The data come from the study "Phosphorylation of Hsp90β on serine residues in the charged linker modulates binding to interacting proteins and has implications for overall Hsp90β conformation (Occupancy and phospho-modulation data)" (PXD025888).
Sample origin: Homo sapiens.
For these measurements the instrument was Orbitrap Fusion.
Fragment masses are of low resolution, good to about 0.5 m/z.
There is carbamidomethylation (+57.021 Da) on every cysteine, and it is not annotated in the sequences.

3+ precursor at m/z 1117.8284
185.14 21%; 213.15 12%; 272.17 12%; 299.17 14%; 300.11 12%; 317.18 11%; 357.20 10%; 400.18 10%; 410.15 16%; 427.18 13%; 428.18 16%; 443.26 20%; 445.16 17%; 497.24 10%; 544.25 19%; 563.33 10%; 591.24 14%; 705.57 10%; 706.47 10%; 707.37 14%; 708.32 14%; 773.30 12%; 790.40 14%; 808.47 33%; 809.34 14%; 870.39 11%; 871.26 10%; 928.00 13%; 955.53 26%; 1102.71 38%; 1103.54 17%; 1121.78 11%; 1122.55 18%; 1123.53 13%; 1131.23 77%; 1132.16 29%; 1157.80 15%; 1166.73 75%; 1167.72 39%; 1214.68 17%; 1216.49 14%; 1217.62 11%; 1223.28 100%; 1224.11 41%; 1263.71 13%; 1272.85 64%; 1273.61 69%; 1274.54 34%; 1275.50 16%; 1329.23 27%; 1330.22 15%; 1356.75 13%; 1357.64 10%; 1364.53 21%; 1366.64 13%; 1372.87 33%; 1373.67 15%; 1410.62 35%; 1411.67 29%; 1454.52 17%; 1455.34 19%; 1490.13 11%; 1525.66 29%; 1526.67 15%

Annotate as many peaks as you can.
y1 at 185.14, y3 at 299.17, y5 at 443.26, y6 at 544.25, y7 at 707.37, y9 at 955.53, y11 at 1216.49, y12 at 1273.61, y13 at 1410.62, y14 at 1525.66, y16^2 at 870.39, y17^2 at 928.00, y20^2 at 1102.71, y21^2 at 1131.23, y22^2 at 1166.73, y23^2 at 1223.28, y25^2 at 1329.23, y26^2 at 1372.87, y27^2 at 1454.52, y28^2 at 1490.13, b3 at 317.18, b5 at 445.16, b27^2 at 1455.34, b4-NH3 at 357.20, b5-H2O at 427.18, b5-NH3 at 428.18, b6-NH3 at 591.24, b8-H2O or y8-H2O at 790.40, y8 or b8 at 808.47, b24-H2O^2 or y24-H2O^2 at 1263.71, y24^2 or b24^2 at 1272.85, y11+i at 1217.62, y12+i at 1274.54, y13+i at 1411.67, y14+i at 1526.67

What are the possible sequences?
- SNDGAYSLVLAGGYEDDVDHGNFFTYTGSGGR[+10.0083] (prob. 99%)

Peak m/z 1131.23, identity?
Peak m/z 1131.23 -> y21^2: the last 21 residues (GGYEDDVDHGNFFTYTGSGGR), charge 2+.

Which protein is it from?
E3 ubiquitin-protein ligase UHRF1 (UHRF1, Q96T88), residues 453 to 484.

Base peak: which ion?
The m/z 1223.28 peak is y23^2, meaning the last 23 residues (LAGGYEDDVDHGNFFTYTGSGGR), charge 2+.